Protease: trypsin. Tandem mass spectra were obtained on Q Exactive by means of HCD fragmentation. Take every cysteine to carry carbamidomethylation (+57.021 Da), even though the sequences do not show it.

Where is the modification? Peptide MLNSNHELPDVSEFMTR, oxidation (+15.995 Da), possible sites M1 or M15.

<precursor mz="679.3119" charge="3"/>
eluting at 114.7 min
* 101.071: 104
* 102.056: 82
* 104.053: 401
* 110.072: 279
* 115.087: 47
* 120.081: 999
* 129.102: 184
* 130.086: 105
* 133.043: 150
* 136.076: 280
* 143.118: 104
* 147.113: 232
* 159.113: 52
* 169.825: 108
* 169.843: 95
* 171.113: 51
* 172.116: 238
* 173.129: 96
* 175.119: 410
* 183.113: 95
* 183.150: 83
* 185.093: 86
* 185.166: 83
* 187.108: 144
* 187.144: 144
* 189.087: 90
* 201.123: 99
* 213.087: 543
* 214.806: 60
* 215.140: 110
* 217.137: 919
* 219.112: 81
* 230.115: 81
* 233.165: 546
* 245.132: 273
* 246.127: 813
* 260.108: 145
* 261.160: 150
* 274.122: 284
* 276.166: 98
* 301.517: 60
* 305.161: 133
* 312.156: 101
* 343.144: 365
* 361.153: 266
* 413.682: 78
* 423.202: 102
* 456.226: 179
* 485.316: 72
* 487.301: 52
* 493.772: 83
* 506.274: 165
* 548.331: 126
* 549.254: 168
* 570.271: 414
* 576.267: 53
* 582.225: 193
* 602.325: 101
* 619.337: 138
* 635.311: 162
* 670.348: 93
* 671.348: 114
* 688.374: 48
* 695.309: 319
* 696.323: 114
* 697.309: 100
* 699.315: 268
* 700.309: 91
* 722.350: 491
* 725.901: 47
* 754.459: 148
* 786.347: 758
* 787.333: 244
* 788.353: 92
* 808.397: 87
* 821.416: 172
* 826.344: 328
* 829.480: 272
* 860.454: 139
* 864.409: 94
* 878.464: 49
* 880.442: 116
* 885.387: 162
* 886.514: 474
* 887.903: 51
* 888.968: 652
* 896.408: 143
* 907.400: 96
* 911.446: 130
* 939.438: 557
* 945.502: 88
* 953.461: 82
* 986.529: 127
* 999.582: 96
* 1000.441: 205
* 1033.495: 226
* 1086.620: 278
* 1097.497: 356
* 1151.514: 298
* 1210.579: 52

M15, not M1, is consistent with y4 at 570.271, y6 at 786.347 and b8 at 939.438. M15 is the modified position, so the peptide reads MLNSNHELPDVSEFM(+15.99)TR.

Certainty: 99%
Labelled peaks: E immonium 102.056; M immonium 104.053; H immonium 110.072; F immonium 120.081; y1 175.119; a2 217.137; b2 245.132; y2 276.166; int. PDV 312.156; b7(2+) 413.682; y3 423.202; y4-64 506.274; y9(2+) 549.254; y4 570.271; b10(2+) 576.267; b6 697.309; y5 699.315; y6-64 722.350; y6 786.347; y7-64 821.416; b7 826.344; y15-64(2+) 864.409; y15(2+) 896.408; a8 911.446; b8 939.438; y8 1000.441; y9-64 1033.495; y9 1097.497; b10 1151.514; y10 1210.579